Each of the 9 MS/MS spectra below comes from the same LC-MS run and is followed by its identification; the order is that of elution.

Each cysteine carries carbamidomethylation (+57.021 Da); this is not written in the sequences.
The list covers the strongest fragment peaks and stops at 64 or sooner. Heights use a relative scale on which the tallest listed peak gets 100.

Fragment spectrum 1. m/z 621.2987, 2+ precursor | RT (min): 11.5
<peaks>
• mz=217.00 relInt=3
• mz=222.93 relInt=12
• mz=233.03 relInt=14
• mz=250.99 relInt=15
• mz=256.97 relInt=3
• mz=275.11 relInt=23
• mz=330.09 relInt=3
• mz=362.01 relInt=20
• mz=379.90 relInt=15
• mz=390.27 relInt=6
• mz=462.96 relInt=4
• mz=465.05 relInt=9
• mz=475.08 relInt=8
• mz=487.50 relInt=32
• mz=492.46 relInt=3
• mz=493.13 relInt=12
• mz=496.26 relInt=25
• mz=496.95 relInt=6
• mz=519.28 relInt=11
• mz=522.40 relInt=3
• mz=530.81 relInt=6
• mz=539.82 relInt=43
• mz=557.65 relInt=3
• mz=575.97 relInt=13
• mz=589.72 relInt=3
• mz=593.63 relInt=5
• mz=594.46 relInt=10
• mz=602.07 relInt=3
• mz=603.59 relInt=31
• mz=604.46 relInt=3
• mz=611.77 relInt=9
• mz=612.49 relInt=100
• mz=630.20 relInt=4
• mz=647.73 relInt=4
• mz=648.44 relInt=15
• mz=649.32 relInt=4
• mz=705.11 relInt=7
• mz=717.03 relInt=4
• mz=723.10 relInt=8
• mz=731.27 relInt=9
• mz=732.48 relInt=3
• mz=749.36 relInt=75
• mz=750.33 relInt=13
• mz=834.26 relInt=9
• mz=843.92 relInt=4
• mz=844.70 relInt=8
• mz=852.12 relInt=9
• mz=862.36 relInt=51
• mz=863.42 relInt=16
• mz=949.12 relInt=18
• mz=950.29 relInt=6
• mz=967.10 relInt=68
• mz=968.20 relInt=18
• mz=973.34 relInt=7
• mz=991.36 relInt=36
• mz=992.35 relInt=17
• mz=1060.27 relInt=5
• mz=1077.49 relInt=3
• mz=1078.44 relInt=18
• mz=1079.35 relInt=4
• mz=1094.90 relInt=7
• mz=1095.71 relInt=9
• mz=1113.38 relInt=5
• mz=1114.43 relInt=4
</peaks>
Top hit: YSELTEEDKK
Certainty: 99%
Next best: nothing close
Chemical formula: C53H84N12O22
Monoisotopic mass: 1240.5823 Da
Error: +0.4 ppm
Protein match: Chaperone protein DnaK (dnaK, B2UKV6)
Species: Akkermansia muciniphila
Residues whose order the peaks leave open: T5-E6
Peak assignments:
222.93,a2
233.03,b2-18
250.99,b2
275.11,y2
362.01,b3-18
390.27,y3
465.05,a4
475.08,b4-18
493.13,b4
496.26,y8(2+)
519.28,y4
539.82,y9(2+)
612.49,prec-18(2+)
630.20,y5-18
723.10,b6
731.27,y6-18
749.36,y6
750.33,y6 isotope
834.26,b7-18
862.36,y7
863.42,y7 isotope
973.34,y8-18
991.36,y8
992.35,y8 isotope
1077.49,b9-18
1078.44,y9
1079.35,y9 isotope

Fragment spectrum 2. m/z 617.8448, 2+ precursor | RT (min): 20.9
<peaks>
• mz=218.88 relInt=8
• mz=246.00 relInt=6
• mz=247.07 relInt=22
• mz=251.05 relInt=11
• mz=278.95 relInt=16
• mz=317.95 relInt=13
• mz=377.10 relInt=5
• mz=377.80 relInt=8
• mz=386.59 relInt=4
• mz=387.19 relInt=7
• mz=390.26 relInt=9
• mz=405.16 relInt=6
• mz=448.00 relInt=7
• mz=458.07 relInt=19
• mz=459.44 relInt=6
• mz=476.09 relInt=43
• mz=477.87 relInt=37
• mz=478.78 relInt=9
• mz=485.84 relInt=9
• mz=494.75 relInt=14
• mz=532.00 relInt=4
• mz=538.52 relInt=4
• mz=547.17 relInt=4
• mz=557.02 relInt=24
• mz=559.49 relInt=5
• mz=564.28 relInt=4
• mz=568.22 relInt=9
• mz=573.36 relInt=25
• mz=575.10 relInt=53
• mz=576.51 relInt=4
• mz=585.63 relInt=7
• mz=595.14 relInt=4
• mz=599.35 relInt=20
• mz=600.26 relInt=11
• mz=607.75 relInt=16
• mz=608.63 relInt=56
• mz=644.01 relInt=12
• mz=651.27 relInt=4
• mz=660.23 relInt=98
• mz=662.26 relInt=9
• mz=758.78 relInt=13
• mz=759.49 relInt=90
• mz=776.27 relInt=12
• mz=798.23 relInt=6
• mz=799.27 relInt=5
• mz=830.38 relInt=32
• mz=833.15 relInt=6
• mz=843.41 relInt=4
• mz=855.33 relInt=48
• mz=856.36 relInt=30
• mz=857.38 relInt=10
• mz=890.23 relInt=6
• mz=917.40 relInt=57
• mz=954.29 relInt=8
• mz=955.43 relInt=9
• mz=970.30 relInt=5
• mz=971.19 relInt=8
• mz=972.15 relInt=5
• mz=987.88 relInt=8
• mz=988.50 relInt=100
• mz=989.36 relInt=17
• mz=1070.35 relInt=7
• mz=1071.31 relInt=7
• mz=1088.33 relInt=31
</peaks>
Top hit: VFASAVSNGGVVK
Certainty: 99%
Next best: nothing close
Chemical formula: C55H91N15O17
Monoisotopic mass: 1233.6717 Da
Error: +2.7 ppm
Protein match: Aspartate--tRNA(Asp/Asn) ligase (aspS, B2UKU7)
Species: Akkermansia muciniphila
Residues whose order the peaks leave open: none
Peak assignments:
246.00,y2
247.07,b2
317.95,b3
377.10,a4
387.19,b4-18
405.16,b4
448.00,a5
458.07,b5-18
476.09,b5
485.84,y11-18(2+)
494.75,y11(2+)
547.17,a6
568.22,y12(2+)
573.36,y6
575.10,b6
608.63,prec-18(2+)
660.23,y7
662.26,b7
759.49,y8
776.27,b8
830.38,y9
833.15,b9
890.23,b10
917.40,y10
970.30,y11-18
988.50,y11
1070.35,b12-18
1071.31,b12-17
1088.33,b12

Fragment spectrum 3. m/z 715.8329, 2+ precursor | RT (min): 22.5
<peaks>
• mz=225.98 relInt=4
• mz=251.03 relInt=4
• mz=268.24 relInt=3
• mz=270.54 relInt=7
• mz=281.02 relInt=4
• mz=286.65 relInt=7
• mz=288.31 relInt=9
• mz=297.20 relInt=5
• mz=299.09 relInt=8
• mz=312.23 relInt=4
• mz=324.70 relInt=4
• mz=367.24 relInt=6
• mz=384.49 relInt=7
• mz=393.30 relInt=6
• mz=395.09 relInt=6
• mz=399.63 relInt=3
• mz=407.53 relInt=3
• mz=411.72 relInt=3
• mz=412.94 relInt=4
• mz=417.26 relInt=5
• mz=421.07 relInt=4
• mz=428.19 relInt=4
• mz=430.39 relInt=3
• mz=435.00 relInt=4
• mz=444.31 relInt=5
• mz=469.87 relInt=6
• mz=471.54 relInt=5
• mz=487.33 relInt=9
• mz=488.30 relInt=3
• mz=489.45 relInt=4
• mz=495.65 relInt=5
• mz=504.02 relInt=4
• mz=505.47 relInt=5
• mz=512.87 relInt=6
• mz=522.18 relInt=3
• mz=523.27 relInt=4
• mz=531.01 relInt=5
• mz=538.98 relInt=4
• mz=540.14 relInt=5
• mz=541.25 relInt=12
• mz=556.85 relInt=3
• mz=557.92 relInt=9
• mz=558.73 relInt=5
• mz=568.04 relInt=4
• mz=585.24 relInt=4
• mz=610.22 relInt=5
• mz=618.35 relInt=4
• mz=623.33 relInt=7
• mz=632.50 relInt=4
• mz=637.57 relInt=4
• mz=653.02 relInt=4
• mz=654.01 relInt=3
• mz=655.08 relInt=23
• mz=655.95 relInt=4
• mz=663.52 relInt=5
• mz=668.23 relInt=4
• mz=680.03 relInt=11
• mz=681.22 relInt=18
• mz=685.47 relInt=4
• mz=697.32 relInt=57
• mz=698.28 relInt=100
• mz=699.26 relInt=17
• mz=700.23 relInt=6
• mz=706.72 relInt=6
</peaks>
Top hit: DVNGTYSYDQIR
Certainty: 90%
Next best: nothing close
Chemical formula: C61H91N17O23
Monoisotopic mass: 1429.6474 Da
Error: +2.7 ppm
Protein match: beta-N-acetylhexosaminidase (Amuc_1924, B2UNM1)
Species: Akkermansia muciniphila
Residues whose order the peaks leave open: D1-T5, Y6-Q10, I11-R12
Peak assignments:
288.31,y2
487.33,b5
488.30,b5 isotope

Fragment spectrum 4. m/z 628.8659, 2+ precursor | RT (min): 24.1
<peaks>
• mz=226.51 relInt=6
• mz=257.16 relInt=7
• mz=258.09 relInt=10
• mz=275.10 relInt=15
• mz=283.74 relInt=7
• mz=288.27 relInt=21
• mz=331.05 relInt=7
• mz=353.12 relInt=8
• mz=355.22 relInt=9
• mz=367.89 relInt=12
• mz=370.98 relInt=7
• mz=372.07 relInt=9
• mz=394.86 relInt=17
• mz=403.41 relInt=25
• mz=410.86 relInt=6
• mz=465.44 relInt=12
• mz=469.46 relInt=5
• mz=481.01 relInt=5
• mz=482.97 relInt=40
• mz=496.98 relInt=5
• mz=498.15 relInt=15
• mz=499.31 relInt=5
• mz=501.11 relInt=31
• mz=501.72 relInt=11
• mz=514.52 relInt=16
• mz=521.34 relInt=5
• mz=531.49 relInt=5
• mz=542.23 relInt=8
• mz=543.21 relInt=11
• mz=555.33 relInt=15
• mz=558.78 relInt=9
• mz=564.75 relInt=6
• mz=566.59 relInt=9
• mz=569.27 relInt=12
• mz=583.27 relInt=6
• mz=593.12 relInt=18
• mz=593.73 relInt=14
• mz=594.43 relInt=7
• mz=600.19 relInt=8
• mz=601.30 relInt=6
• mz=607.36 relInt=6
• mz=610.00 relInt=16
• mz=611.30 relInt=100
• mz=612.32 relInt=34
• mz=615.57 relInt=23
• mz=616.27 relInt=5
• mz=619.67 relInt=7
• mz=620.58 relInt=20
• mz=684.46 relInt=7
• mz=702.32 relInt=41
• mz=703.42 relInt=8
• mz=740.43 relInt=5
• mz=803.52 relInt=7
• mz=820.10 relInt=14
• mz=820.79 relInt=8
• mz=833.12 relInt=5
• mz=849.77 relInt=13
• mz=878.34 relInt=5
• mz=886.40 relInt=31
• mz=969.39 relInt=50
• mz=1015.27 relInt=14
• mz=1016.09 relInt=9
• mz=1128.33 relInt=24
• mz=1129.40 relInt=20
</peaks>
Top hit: KLEALSTPELR
Certainty: 99%
Next best: nothing close
Chemical formula: C55H97N15O18
Monoisotopic mass: 1255.7136 Da
Error: +2.9 ppm
Protein match: Carbamoyl phosphate synthase large chain (carB, B2UPH5)
Species: Akkermansia muciniphila
Residues whose order the peaks leave open: A4-L5, S6-E9, L10-R11
Peak assignments:
288.27,y2
353.12,b3-18
370.98,b3
555.33,b5
564.75,y10(2+)
684.46,y6-18
702.32,y6
703.42,y6 isotope
886.40,y8
969.39,b9
1015.27,y9
1016.09,y9 isotope
1128.33,y10
1129.40,y10 isotope

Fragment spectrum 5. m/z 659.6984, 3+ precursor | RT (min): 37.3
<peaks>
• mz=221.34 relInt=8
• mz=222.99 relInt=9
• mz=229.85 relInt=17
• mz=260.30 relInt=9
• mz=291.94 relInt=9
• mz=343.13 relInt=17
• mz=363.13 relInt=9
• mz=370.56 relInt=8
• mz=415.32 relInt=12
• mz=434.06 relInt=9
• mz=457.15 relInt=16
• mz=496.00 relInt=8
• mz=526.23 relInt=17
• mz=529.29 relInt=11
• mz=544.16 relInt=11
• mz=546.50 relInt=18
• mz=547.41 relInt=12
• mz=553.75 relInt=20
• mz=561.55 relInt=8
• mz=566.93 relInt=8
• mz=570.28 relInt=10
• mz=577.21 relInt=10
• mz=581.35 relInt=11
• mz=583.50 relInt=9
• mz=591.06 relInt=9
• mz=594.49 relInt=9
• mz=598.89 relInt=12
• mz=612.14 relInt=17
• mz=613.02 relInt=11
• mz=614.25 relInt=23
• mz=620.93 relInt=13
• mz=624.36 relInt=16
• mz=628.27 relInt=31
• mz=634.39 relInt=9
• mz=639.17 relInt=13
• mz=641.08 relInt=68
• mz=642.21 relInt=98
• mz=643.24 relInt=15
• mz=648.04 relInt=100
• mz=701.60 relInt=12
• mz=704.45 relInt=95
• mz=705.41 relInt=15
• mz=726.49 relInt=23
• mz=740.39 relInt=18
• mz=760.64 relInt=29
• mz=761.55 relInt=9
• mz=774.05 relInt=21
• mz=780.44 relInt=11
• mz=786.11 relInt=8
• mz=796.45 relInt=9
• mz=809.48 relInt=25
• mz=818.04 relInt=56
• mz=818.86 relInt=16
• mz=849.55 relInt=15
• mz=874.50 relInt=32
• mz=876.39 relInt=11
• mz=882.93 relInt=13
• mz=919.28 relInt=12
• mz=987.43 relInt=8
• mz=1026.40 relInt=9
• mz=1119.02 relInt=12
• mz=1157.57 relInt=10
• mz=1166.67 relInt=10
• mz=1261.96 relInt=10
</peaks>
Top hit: DNLNLIEVQIPAADPAKR
Certainty: 90%
Next best: nothing close
Chemical formula: C86H145N25O28
Monoisotopic mass: 1976.0691 Da
Error: +2.2 ppm
Protein match: Multifunctional fusion protein (secD, B2UL50)
Species: Akkermansia muciniphila
Residues whose order the peaks leave open: D1-N2, E7-R18
Peak assignments:
229.85,b2
343.13,b3
457.15,b4
570.28,b5
583.50,y11(2+) or y16(3+)
648.04,y12(2+)
704.45,y13(2+)
818.04,y15(2+)
874.50,y16(2+)

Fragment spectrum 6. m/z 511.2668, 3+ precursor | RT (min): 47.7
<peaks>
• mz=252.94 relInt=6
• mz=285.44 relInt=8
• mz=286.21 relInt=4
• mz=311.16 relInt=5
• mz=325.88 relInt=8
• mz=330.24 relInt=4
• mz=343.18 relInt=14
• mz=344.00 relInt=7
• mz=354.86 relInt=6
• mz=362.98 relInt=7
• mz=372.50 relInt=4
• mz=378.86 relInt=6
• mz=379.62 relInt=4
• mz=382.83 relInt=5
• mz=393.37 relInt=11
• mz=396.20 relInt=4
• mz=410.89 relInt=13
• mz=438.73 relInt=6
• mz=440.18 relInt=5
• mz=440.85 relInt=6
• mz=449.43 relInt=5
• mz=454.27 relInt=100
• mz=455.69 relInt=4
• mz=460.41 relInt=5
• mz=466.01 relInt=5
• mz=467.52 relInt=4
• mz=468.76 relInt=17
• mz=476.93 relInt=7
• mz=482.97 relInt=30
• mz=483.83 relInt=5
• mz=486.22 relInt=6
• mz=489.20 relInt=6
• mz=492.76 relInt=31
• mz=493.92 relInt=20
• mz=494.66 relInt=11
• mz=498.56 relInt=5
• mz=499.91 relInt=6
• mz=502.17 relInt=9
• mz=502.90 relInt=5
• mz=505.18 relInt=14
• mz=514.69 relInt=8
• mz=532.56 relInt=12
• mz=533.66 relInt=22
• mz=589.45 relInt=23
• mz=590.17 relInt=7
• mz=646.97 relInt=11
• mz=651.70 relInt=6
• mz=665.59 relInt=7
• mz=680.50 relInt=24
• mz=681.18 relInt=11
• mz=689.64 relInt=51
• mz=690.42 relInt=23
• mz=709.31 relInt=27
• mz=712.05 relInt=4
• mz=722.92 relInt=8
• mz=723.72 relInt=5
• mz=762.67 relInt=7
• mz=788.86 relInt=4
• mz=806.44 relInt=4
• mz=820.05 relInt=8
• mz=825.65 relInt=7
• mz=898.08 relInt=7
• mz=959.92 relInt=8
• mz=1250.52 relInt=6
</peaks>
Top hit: GPSLLEDFHFLEK
Certainty: 85%
Next best: nothing close
Chemical formula: C72H106N16O21
Monoisotopic mass: 1530.7718 Da
Error: +4.4 ppm
Protein match: Catalase (Amuc_2070, B2UPA8)
Species: Akkermansia muciniphila
Residues whose order the peaks leave open: S3-L4, E6-D7, F8-K13
Peak assignments:
393.37,y9(3+)
410.89,y6(2+)
454.27,y11-18(3+) or y11-17(3+)
492.76,y12(3+)
532.56,y8(2+)
589.45,y9(2+)
680.50,y11-18(2+)
689.64,y11(2+)

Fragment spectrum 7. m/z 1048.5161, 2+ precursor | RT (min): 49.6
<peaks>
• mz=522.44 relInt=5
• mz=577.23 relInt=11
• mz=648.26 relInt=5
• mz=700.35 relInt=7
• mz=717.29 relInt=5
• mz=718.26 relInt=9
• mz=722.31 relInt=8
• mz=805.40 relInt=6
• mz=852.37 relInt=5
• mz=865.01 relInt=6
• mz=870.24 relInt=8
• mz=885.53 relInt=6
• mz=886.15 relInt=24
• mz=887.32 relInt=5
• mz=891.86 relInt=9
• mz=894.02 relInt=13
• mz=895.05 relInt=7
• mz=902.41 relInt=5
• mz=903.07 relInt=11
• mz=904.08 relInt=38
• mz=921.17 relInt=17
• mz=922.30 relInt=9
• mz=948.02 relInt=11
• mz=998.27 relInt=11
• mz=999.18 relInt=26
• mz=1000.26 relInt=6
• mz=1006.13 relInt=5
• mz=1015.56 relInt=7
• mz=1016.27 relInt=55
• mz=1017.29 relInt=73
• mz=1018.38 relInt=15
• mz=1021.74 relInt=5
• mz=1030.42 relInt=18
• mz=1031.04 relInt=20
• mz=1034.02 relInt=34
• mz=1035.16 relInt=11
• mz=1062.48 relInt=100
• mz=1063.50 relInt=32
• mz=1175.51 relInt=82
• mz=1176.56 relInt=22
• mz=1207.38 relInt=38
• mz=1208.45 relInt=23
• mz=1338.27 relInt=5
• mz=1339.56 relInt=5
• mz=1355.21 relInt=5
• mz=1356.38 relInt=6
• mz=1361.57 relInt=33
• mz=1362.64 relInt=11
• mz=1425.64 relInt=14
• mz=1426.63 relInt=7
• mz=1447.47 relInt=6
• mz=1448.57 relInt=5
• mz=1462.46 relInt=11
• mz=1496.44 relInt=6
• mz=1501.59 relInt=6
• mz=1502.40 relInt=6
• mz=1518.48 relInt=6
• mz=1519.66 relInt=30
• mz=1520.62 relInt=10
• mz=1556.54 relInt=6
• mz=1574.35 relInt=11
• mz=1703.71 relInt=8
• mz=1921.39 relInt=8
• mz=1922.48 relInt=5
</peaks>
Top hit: SFDNLGTWLPNETVEAFR
Certainty: 90%
Next best: nothing close
Chemical formula: C95H138N24O30
Monoisotopic mass: 2095.0011 Da
Error: +7.9 ppm
Protein match: Isocitrate dehydrogenase [NADP] (Amuc_1880, B2UN83)
Species: Akkermansia muciniphila
Residues whose order the peaks leave open: S1-L5, P10-E12, T13-E15, A16-R18
Peak assignments:
577.23,b5
717.29,b7-18
718.26,b7-17
722.31,y6
865.01,y15-18(2+)
903.07,b8-18
904.08,b8-17
921.17,b8
922.30,b8 isotope
1016.27,b9-18
1017.29,b9-17
1018.38,b9-17 isotope
1062.48,y9
1063.50,y9 isotope
1175.51,y10
1176.56,y10 isotope
1356.38,b12-18
1361.57,y11
1362.64,y11 isotope
1462.46,y12
1501.59,y13-18
1502.40,y13-18 isotope
1519.66,y13
1520.62,y13 isotope
1556.54,b14-18
1703.71,b15

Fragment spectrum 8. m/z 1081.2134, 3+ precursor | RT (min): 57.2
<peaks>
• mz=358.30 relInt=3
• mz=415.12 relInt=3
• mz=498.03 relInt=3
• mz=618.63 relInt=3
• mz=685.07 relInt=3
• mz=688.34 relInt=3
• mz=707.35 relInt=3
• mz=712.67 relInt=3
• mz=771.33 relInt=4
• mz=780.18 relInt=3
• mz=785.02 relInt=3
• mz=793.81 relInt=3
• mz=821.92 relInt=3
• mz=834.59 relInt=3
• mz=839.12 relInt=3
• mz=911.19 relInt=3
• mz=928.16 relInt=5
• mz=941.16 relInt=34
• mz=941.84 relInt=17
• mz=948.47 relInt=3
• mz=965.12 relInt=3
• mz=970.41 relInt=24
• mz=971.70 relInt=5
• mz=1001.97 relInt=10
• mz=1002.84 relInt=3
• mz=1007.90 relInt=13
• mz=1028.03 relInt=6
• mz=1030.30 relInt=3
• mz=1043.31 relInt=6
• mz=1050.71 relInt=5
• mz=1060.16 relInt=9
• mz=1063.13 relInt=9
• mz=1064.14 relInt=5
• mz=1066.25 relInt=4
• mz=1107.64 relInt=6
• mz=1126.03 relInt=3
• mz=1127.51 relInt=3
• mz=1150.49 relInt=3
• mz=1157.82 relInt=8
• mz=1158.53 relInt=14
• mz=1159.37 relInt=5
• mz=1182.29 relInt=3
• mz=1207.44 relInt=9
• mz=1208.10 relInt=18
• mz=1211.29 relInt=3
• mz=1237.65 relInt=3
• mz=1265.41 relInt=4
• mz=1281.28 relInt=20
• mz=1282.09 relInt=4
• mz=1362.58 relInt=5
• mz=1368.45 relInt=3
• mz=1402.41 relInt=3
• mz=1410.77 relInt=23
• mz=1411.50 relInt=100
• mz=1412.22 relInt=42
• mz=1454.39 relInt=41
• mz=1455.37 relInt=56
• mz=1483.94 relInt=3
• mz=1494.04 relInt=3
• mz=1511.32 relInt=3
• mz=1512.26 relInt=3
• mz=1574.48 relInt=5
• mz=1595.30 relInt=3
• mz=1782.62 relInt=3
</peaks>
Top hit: GYLSPYFVTNAETMEAVLENPYILIHEK
Certainty: 90%
Next best: nothing close
Chemical formula: C150H225N33O45S
Monoisotopic mass: 3240.6053 Da
Error: +4.0 ppm
Protein match: Chaperonin GroEL (groEL, B2UKV8)
Species: Akkermansia muciniphila
Residues whose order the peaks leave open: G1-Y2, P5-Y6, A11-M14, E15-V17, L18-H26, E27-K28
Peak assignments:
685.07,y11(2+)
834.59,y14(2+)
941.16,y24(3+)
970.41,y25(3+)
1001.97,y26-18(3+)
1007.90,y26(3+)
1050.71,y18(2+)
1107.64,y19(2+)
1158.53,y20(2+)
1208.10,y21(2+)
1237.65,y10-18
1281.28,y22(2+)
1411.50,y24(2+)
1454.39,y25(2+)
1483.94,b26(2+)
1511.32,y26(2+)

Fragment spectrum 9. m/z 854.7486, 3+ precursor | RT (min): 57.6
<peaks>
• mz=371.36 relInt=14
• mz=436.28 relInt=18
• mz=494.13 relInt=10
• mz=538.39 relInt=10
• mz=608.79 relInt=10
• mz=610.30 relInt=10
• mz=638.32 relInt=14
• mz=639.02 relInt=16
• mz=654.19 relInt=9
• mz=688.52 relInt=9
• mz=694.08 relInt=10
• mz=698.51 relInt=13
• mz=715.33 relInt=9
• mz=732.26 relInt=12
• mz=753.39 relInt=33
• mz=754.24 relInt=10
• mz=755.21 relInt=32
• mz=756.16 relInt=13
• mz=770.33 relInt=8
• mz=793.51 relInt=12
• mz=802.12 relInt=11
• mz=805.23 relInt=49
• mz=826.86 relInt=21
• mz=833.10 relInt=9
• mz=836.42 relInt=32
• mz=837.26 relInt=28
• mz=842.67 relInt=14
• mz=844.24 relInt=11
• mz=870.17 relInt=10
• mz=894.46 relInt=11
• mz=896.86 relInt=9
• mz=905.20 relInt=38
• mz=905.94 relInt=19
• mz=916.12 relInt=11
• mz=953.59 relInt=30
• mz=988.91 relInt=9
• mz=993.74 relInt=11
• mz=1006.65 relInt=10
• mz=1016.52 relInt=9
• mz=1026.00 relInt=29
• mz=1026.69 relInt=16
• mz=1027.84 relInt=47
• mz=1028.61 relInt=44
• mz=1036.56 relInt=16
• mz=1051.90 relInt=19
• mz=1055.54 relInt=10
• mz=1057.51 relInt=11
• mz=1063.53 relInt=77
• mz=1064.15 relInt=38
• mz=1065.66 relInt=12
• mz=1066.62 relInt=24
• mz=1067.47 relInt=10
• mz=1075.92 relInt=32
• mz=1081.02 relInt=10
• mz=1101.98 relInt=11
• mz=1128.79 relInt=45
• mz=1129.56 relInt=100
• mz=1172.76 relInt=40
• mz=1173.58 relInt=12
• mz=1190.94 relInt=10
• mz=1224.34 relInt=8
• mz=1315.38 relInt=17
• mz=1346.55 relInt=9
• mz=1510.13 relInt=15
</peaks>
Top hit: GQNIVGYTNYADDVVEAFVAMSAK
Certainty: 90%
Next best: nothing close
Chemical formula: C113H172N28O38S
Monoisotopic mass: 2561.2108 Da
Error: +5.1 ppm
Protein match: Methylmalonyl-CoA carboxytransferase (Amuc_2034, B2UP73)
Species: Akkermansia muciniphila
Residues whose order the peaks leave open: G1-I4, G6-Y7, T8-V15, F18-A20, A23-K24
Peak assignments:
436.28,y4
715.33,b7-17
732.26,b7
753.39,y7
754.24,y7 isotope
805.23,b15(2+)
870.17,b16(2+)
905.20,b17(2+)
916.12,y17(2+)
953.59,y9
1026.00,y19(2+)
1064.15,b20(2+)
1075.92,y20(2+)
1129.56,b21(2+)
1172.76,b22(2+)

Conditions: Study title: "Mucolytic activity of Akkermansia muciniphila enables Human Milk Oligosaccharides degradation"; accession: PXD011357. Sample origin: Akkermansia muciniphila ATCC BAA-835. Experimental condition: strain: Muc T (ATCC BAA-835); material: cells; genotype: wild type; medium: basal medium with 0.5% purified mucin; time: 15 h. Protease used: trypsin. Acquisition details: instrument LTQ Orbitrap, fragmentation CID. Low-resolution MS/MS; allow 0.5 m/z on fragment masses.